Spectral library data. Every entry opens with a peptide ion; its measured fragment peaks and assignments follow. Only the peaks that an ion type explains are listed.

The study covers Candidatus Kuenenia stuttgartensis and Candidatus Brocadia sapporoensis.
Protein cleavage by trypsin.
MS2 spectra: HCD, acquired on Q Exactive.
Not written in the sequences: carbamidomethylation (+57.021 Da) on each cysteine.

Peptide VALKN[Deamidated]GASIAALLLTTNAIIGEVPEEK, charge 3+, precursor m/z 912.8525
502.249 [999] "y(4)"
129.102 [295] "y(1)-H2O"
997.565 [258] "b(11)"
787.380 [233] "y(7)"
276.155 [226] "y(2)"
356.144 [202] "int. PEE"
601.318 [164] "y(5)"
258.144 [144] "y(2)-H2O"
1110.649 [132] "b(12)"
900.465 [101] "y(8)"
484.239 [87] "y(4)-H2O"
147.112 [86] "y(1)"
227.102 [86] "int. PE"
388.181 [86] "int. TTNA"
499.286 [79] "b(11)²⁺"
287.134 [76] "int. TNA"
1013.549 [74] "y(9)"
171.112 [73] "b(2)"
855.491 [71] "b(9)"
463.768 [69] "b(10)²⁺"
1223.734 [68] "b(13)"
215.138 [67] "int. LT"
216.097 [63] "int. TN"
1400.724 [62] "y(13)"
187.144 [56] "int. LT-CO"
130.086 [54] "y(1)-NH3"
387.186 [53] "y(3)-H2O"
199.180 [52] "int. LL-CO"
242.186 [50] "int. LK"
284.196 [49] "b(3)"
555.829 [49] "b(12)²⁺"
199.107 [49] "int. PE-CO"
227.175 [46] "int. LL"
185.128 [46] "int. AL"
1198.627 [45] "y(11)"
143.118 [44] "a(2)"
655.376 [44] "b(7)"
286.139 [43] "int. GEV"
926.527 [38] "b(10)"
1299.676 [37] "y(12)"
How sure: high